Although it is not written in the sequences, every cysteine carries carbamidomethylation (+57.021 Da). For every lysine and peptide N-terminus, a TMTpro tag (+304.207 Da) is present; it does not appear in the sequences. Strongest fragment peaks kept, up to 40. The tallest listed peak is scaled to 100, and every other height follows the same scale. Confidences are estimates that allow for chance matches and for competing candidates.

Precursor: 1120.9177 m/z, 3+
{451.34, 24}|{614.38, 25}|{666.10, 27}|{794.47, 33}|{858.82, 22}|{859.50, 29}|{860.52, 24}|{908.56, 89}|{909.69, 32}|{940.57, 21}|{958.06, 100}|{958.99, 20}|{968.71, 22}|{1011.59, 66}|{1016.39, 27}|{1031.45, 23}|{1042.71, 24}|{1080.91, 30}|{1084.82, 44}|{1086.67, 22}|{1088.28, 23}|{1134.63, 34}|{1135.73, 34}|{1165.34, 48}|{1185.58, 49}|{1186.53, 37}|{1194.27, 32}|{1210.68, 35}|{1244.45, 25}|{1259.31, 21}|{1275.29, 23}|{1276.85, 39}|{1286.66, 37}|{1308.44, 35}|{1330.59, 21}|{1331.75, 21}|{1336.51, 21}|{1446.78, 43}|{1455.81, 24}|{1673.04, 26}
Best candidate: VM(ox)AFVNYNAWAEVVCTPVEFVYK, probability 90%
Mods: oxidation on M2
Error: +2.8 ppm
Explained intensity: 44%
Cleavages seen: 9 of 22
Protein match: Synaptic vesicle membrane protein VAT-1 homolog-like (VAT1L, Q9HCJ6)
Taxon: Homo sapiens
Neutral mass: 3359.731 Da
Marked peaks:
958.06: b14++
908.56: b13++
1185.58: y7+
1446.78: y9+
1286.66: y8+
794.47: b11++
1016.39: y14++
666.10: b9++
614.38: y2+
1042.71: y15-H2O++
451.34: y1+
1455.81: b22++
1088.28: b16++ or y6+
858.82: b12++
1330.59: b9+
1331.75: b9+ iso1

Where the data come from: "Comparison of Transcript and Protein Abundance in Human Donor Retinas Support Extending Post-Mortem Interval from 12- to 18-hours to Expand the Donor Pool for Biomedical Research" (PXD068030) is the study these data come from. Sampled organism(s): Homo sapiens. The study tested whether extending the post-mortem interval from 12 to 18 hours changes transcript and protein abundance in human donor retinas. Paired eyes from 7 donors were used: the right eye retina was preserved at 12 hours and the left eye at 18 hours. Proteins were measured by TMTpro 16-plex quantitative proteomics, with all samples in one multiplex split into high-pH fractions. Conditions of this sample: material: retina (macular punch inferior to fovea); mixed in multiplex: post-mortem interval 12 h and 18 h, 7 donors; fraction: high pH fraction 34% acetonitrile. The digestion used trypsin. Data were collected with CID fragmentation on Orbitrap Eclipse. Expect fragment mass errors of up to 0.5 m/z.